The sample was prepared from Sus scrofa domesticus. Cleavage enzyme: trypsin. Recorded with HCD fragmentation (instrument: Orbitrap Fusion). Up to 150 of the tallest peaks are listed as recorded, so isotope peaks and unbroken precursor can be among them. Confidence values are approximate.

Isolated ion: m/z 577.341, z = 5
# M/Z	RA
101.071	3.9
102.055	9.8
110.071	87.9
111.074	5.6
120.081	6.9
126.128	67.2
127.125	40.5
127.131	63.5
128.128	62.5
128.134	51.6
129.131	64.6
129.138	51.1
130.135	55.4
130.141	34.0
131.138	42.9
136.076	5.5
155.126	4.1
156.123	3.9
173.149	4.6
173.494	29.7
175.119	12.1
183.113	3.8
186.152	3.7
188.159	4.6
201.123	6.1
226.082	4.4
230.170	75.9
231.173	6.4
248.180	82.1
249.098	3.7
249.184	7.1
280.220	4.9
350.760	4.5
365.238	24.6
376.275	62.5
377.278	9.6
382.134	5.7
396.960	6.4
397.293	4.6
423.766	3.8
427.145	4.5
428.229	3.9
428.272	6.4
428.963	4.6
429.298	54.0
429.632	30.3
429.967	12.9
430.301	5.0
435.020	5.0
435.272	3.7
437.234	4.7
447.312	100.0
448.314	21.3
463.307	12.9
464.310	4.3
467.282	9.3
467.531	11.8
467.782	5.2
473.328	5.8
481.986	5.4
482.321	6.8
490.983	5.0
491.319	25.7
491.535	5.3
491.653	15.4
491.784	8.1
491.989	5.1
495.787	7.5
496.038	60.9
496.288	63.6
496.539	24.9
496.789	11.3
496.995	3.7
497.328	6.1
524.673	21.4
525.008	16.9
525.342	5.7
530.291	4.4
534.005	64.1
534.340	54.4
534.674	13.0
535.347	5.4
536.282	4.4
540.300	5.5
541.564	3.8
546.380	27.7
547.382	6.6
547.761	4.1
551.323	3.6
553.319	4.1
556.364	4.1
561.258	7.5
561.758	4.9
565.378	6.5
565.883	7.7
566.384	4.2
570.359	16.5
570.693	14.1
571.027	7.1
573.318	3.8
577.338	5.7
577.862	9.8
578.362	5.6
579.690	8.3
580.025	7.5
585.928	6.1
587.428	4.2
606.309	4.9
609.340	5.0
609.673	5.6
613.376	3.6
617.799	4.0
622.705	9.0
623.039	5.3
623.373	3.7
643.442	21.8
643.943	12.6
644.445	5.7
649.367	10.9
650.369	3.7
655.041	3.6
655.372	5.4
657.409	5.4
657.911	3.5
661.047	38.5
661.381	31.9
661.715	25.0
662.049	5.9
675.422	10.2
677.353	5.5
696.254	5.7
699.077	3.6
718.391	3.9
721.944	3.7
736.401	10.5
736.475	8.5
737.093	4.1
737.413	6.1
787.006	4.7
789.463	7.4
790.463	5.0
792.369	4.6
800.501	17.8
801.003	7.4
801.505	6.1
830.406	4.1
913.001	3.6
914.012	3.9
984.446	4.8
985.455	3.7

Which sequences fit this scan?
(+229.16)-K(+229.16)IIK(+229.16)DGEQHEDLNEVAK(+229.16)
Estimated probability: 0.99

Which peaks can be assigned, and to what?
101.071 imm(Q); 102.055 imm(E); 110.071 imm(H); 111.074 imm(H) M+1; 126.128 reporter ion; 127.125 reporter ion; 127.131 reporter ion; 128.128 reporter ion; 128.134 reporter ion; 129.131 reporter ion; 129.138 reporter ion; 130.135 reporter ion; 130.141 reporter ion; 131.138 reporter ion; 230.170 whole tag; 231.173 whole tag M+1; 350.760 b2^2; 376.275 y1; 377.278 y1 M+1; 382.134 internal-HED; 429.298 b5^3; 429.632 b5^3 M+1; 429.967 b5^3 M+2; 430.301 b5^3 M+3; 447.312 y2; 448.314 y2 M+1; 491.319 b7^3; 491.653 b7^3 M+1; 491.989 b7^3 M+2; 534.005 b8^3; 534.340 b8^3 M+1; 534.674 b8^3 M+2; 546.380 y3; 547.382 y3 M+1; 577.338 p^5; 579.690 b9^3; 580.025 b9^3 M+1; 585.928 b4^2; 587.428 b1; 622.705 b10^3; 623.039 b10^3 M+1; 623.373 b10^3 M+2; 643.442 b5^2; 643.943 b5^2 M+1; 644.445 b5^2 M+2; 657.409 y4-H2O; 661.047 b11^3; 661.381 b11^3 M+1; 661.715 b11^3 M+2; 662.049 b11^3 M+3; 675.422 y4; 736.475 b7^2; 789.463 y5; 790.463 y5 M+1; 800.501 b8^2; 801.003 b8^2 M+1; 801.505 b8^2 M+2

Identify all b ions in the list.
b1, b2, b4, b5, b7, b8, b9, b10 and b11.

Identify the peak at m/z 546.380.
Ion: y3. m/z: 546.380. Corresponds to the last 3 residues (VAK), charge 1+.

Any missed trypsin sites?
The sequence shows 2: after K1 and K4.

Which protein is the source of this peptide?
Apoptosis-inducing factor 1, mitochondrial (AIFM1, A0A0B8RTX7), residues 590 to 606.